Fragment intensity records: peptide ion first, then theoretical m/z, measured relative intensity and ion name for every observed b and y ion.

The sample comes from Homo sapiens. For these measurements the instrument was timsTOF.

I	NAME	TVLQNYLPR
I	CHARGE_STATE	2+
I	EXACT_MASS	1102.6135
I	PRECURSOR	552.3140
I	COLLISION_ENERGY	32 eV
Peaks
• 272.172 [26] = y2
• 385.256 [16] = y3
• 548.319 [19] = y4
• 662.362 [41] = y5
• 790.421 [48] = y6
• 903.505 [100] = y7
//

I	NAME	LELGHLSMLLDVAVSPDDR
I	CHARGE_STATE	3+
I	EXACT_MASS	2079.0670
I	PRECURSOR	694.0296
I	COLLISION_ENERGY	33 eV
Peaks
• 290.146 [72] = y2
• 344.667 [60] = y6 2+
• 405.173 [42] = y3
• 441.231 [50] = b8 2+
• 497.773 [87] = b9 2+
• 502.226 [25] = y4
• 550.298 [46] = b5
• 589.258 [63] = y5
• 611.829 [46] = b11 2+
• 661.363 [70] = b12 2+
• 663.382 [81] = b6
• 688.326 [60] = y6
• 750.414 [41] = b7
• 759.363 [86] = y7
• 789.932 [34] = b15 2+
• 858.432 [100] = y8
• 881.455 [16] = b8
• 973.458 [47] = y9
• 994.539 [58] = b9
• 1107.623 [19] = b10
• 1199.627 [40] = y11
• 1222.650 [28] = b11
//

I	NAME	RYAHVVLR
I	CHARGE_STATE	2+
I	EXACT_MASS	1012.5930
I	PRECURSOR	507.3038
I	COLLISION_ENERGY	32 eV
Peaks
• 288.203 [34] = y2
• 387.271 [34] = y3
• 391.209 [23] = b3
• 486.340 [34] = y4
• 528.268 [100] = b4
• 623.399 [44] = y5
• 627.336 [59] = b5
• 694.436 [36] = y6
• 726.405 [54] = b6
• 839.489 [52] = b7
• 857.499 [64] = y7
//

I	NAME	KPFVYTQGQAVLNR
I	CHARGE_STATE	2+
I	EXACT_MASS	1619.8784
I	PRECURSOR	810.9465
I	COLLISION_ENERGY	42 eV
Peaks
• 226.155 [22] = b2
• 373.223 [100] = b3
• 402.246 [55] = y3
• 472.292 [65] = b4
• 501.314 [84] = y4
• 635.355 [65] = b5
• 757.432 [68] = y7
• 885.490 [41] = y8
• 986.538 [18] = y9
• 1149.601 [57] = y10
• 1248.670 [43] = y11
//

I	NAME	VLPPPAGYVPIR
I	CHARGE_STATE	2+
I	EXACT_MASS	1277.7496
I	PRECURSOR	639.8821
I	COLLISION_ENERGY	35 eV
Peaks
• 385.256 [15] = y3
• 407.265 [40] = b4
• 484.324 [20] = y4
• 647.388 [10] = y5
• 704.409 [15] = y6
• 775.446 [19] = y7
• 795.440 [10] = b8
• 872.499 [100] = y8
• 969.552 [16] = y9
• 1066.604 [23] = y10
//